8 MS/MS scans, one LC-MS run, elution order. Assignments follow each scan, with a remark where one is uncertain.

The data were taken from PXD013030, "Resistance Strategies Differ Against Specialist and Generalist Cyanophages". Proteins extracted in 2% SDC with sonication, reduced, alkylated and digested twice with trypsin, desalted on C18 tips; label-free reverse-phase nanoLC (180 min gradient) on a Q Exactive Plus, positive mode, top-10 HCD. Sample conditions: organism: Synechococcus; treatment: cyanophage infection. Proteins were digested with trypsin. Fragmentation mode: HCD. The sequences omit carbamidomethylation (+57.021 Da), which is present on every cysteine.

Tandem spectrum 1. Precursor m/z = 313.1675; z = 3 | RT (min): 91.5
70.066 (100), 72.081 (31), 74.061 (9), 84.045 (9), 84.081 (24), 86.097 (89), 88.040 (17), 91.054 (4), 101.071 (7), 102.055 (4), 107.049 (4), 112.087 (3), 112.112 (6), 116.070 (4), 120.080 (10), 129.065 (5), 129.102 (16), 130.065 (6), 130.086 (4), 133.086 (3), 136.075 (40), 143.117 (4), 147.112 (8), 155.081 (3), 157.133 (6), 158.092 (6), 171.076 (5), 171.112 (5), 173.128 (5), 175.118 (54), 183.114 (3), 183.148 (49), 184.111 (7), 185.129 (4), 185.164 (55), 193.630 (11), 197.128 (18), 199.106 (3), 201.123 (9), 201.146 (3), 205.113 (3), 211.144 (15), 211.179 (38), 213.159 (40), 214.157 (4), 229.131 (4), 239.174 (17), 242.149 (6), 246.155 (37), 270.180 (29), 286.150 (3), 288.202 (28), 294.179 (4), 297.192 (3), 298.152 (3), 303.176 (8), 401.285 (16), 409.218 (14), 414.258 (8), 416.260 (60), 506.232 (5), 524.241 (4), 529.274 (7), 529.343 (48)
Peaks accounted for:
* 175.118 = y1+
* 246.155 = y2+
* 409.218 = y3+
* 205.113 = y3++
* 524.241 = y4+
* 158.092 = b2++
* 529.274 = b4+
* 229.131 = y2-NH3+
* 506.232 = y4-H2O+
* 298.152 = b2-NH3+
* 72.081 = V immonium
* 84.081 = K-NH3 immonium
* 88.040 = D immonium
* 112.087 = R-NH3 immonium
* 136.075 = Y immonium
Best candidate: KWVDYAR [high]

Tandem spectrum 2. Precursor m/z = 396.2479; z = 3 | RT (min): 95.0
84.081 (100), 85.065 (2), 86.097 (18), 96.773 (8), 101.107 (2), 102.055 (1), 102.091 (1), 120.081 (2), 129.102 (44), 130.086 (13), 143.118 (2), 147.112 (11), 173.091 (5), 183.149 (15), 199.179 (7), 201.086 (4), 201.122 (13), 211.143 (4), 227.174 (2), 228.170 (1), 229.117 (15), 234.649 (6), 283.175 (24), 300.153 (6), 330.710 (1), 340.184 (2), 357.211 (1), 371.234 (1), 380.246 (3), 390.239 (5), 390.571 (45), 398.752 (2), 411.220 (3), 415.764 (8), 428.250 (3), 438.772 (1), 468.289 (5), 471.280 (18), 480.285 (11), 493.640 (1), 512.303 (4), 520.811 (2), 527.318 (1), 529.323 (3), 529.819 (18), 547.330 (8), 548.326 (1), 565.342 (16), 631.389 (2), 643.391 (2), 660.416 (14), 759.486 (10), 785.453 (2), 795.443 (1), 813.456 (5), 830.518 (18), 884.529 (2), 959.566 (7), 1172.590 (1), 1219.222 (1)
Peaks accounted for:
* 147.112 = y1+
* 547.330 = y4+
* 660.416 = y5+
* 330.710 = y5++
* 759.486 = y6+
* 380.246 = y6++
* 830.518 = y7+
* 415.764 = y7++
* 959.566 = y8+
* 480.285 = y8++
* 529.819 = y9++
* 228.170 = b2+
* 357.211 = b3+
* 428.250 = b4+
* 527.318 = b5+
* 398.752 = b7++
* 520.811 = b9++
* 129.102 = y1-H2O+
* 130.086 = y1-NH3+
* 529.323 = y4-H2O+
* 643.391 = y5-NH3+
* 471.280 = y8-H2O++
* 211.143 = b2-NH3+
* 340.184 = b3-NH3+
* 411.220 = b4-NH3+
* 438.772 = b8-NH3++
* 512.303 = b9-NH3++
* 101.107 = a1+
* 390.239 = prec-H2O+++
* 390.571 = prec-NH3+++
* 173.091 = int EA-CO
* 201.086 = int EA
* 201.122 = int VE-CO
* 229.117 = int VE
* 300.153 = int VEA
* 84.081 = K-NH3 immonium
* 86.097 = L/I immonium
* 102.055 = E immonium
* 120.081 = F immonium
Best candidate: KVEAVIRPFK [low]; or KVEAIVRPFK [very low]
These differ by one swap of neighbours.

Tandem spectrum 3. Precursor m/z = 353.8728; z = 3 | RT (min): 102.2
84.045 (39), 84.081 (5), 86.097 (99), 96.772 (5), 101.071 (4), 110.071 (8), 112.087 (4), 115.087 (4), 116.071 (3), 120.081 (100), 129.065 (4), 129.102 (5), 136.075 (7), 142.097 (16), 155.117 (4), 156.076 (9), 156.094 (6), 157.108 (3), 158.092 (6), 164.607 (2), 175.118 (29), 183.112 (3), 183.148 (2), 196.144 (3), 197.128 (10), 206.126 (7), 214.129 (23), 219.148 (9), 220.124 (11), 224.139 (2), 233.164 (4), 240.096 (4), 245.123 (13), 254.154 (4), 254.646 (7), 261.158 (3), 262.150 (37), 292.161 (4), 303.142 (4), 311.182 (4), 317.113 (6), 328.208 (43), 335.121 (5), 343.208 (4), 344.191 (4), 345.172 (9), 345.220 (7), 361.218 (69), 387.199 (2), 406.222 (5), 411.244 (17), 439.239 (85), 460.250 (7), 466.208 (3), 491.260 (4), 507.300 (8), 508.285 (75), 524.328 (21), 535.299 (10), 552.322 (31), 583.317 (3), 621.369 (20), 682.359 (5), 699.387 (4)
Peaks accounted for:
* 175.118 = y1+
* 262.150 = y2+
* 361.218 = y3+
* 508.285 = y4+
* 254.646 = y4++
* 621.369 = y5+
* 214.129 = b2+
* 311.182 = b3+
* 156.094 = b3++
* 439.239 = b4+
* 220.124 = b4++
* 552.322 = b5+
* 699.387 = b6+
* 157.108 = y1-H2O+
* 158.092 = y1-NH3+
* 245.123 = y2-NH3+
* 343.208 = y3-H2O+
* 344.191 = y3-NH3+
* 491.260 = y4-NH3+
* 535.299 = b5-NH3+
* 682.359 = b6-NH3+
* 411.244 = a4+
* 524.328 = a5+
* 233.164 = int LF-CO
* 261.158 = int LF
* 84.045 = Q-NH3 immonium
* 86.097 = L/I immonium
* 101.071 = Q immonium
* 112.087 = R-NH3 immonium
* 120.081 = F immonium
Best candidate: RGPQLFVSR [very high]

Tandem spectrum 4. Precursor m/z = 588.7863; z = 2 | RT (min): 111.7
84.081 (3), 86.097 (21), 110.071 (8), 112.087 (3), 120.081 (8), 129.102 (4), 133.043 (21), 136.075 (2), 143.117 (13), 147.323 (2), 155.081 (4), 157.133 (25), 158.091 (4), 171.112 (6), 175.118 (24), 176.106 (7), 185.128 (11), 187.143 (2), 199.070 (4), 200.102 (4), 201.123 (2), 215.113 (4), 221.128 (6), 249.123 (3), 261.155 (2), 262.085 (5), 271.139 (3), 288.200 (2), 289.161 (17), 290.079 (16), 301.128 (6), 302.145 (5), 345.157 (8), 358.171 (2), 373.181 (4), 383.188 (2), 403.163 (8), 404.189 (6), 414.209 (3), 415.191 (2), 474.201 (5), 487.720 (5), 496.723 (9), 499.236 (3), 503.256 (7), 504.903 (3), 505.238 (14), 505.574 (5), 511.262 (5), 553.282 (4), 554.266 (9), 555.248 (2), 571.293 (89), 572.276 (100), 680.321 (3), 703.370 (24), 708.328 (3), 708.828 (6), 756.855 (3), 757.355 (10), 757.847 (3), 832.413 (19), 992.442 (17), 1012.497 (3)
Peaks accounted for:
* 175.118 = y1+
* 289.161 = y2+
* 404.189 = y3+
* 503.256 = y4+
* 703.370 = y6+
* 832.413 = y7+
* 992.442 = y8+
* 496.723 = y8++
* 185.128 = b2+
* 345.157 = b3+
* 474.201 = b4+
* 158.091 = y1-NH3+
* 572.276 = y5-H2O+
* 487.720 = y8-H2O++
* 157.133 = a2+
* 201.123 = int LS
* 262.085 = int CE-CO
* 290.079 = int CE
* 403.163 = int LCE
* 86.097 = L/I immonium
* 112.087 = R-NH3 immonium
* 133.043 = C(cam) immonium
Best candidate: ALCELSVDNR [very high]

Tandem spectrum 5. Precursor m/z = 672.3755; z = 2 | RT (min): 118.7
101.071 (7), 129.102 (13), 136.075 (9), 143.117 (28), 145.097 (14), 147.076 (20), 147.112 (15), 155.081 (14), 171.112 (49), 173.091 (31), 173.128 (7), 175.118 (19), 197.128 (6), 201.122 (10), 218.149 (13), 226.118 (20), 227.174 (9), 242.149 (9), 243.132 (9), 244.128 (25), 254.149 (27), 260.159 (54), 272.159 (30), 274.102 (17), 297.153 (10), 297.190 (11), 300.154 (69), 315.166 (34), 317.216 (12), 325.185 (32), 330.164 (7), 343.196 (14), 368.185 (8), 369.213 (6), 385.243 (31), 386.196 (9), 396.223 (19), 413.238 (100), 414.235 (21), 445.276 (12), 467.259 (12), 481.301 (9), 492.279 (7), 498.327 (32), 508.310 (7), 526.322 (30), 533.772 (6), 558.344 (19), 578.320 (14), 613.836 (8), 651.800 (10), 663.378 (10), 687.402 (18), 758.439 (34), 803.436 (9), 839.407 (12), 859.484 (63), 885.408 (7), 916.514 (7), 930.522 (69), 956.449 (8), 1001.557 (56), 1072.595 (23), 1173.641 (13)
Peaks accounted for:
* 147.112 = y1+
* 218.149 = y2+
* 317.216 = y3+
* 445.276 = y4+
* 687.402 = y6+
* 758.439 = y7+
* 859.484 = y8+
* 930.522 = y9+
* 1001.557 = y10+
* 1072.595 = y11+
* 1173.641 = y12+
* 171.112 = b2+
* 272.159 = b3+
* 343.196 = b4+
* 414.235 = b5+
* 129.102 = y1-H2O+
* 201.122 = y2-NH3+
* 492.279 = y10-H2O++
* 578.320 = y12-H2O++
* 613.836 = y13-H2O++
* 254.149 = b3-H2O+
* 325.185 = b4-H2O+
* 396.223 = b5-H2O+
* 467.259 = b6-H2O+
* 143.117 = a2+
* 663.378 = prec-H2O++
* 145.097 = int AT-CO
* 155.081 = int AT-H2O
* 173.091 = int AT
* 226.118 = int ATA-H2O
* 242.149 = int LQ
* 243.132 = int EL
* 244.128 = int ATA
* 315.166 = int ATAA
* 101.071 = Q immonium
Best candidate: VATAAATAELQVAK [high]

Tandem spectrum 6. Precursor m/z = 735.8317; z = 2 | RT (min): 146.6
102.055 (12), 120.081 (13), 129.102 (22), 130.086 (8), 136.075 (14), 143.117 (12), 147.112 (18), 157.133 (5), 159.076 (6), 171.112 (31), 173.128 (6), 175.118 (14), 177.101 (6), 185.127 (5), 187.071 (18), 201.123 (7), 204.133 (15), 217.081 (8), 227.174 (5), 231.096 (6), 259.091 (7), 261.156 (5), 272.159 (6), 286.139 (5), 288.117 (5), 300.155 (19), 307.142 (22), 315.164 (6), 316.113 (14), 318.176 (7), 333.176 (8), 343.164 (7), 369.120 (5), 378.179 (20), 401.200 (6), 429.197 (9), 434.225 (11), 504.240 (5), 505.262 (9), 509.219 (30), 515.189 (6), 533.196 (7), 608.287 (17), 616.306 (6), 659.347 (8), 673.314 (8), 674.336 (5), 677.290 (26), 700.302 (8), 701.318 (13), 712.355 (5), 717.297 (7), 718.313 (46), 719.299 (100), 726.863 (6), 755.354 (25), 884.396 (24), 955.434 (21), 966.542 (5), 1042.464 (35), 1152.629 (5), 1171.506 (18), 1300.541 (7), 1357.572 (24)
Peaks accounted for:
* 147.112 = y1+
* 307.142 = y2+
* 378.179 = y3+
* 509.219 = y4+
* 608.287 = y5+
* 755.354 = y6+
* 884.396 = y7+
* 955.434 = y8+
* 1042.464 = y9+
* 1171.506 = y10+
* 1300.541 = y11+
* 1357.572 = y12+
* 171.112 = b2+
* 300.155 = b3+
* 429.197 = b4+
* 129.102 = y1-H2O+
* 130.086 = y1-NH3+
* 143.117 = a2+
* 272.159 = a3+
* 401.200 = a4+
* 159.076 = int SA
* 187.071 = int GE
* 217.081 = int ES
* 231.096 = int EE-CO
* 259.091 = int EE
* 288.117 = int ESA
* 316.113 = int GEE
* 102.055 = E immonium
* 120.081 = F immonium
Best candidate: IGEESAEFVMACK [very high]

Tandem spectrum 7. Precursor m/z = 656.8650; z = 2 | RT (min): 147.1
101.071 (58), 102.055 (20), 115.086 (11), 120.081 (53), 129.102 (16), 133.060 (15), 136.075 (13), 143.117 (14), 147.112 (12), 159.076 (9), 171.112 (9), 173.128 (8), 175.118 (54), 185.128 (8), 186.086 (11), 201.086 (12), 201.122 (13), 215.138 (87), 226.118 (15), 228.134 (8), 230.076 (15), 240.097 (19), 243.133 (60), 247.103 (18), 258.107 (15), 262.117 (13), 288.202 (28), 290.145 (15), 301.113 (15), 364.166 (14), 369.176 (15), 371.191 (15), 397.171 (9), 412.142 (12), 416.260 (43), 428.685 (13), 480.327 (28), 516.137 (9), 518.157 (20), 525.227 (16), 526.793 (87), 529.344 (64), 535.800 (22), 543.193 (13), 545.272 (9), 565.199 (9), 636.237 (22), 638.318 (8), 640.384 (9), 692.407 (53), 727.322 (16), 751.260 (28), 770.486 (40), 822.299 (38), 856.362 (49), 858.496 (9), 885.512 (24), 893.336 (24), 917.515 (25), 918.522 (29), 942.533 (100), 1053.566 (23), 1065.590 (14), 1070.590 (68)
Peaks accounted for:
* 175.118 = y1+
* 288.202 = y2+
* 416.260 = y3+
* 529.344 = y4+
* 770.486 = y6+
* 885.512 = y7+
* 942.533 = y8+
* 1070.590 = y9+
* 535.800 = y9++
* 243.133 = b2+
* 371.191 = b3+
* 1053.566 = y9-NH3+
* 526.793 = y9-H2O++
* 525.227 = b5-H2O+
* 638.318 = b6-H2O+
* 215.138 = a2+
* 186.086 = int QG
* 240.097 = int EQ-H2O
* 258.107 = int EQ
* 301.113 = int QGD
* 101.071 = Q immonium
* 102.055 = E immonium
Best candidate: LEQGDLQLQIR [very high]

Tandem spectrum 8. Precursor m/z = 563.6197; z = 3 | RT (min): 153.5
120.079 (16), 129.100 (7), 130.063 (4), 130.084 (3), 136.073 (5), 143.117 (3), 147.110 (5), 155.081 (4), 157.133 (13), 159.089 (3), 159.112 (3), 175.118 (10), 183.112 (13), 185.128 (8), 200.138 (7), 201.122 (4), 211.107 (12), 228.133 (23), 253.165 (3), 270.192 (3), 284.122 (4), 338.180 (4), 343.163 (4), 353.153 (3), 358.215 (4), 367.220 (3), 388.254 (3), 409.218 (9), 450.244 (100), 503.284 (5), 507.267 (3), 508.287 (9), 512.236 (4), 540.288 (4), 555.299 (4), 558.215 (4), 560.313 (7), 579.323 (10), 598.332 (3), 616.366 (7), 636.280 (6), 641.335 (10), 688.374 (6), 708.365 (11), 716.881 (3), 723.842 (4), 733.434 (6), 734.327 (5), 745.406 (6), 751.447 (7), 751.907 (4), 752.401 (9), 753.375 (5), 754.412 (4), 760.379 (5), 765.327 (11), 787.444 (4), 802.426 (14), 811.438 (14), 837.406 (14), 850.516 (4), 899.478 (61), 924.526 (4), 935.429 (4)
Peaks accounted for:
* 175.118 = y1+
* 540.288 = y4+
* 641.335 = y5+
* 754.412 = y6+
* 811.438 = y7+
* 924.526 = y8+
* 353.153 = b4+
* 636.280 = b6+
* 765.327 = b7+
* 935.429 = b9+
* 159.089 = W immonium
Best candidate: HAGSPWELGLTEVHR [high]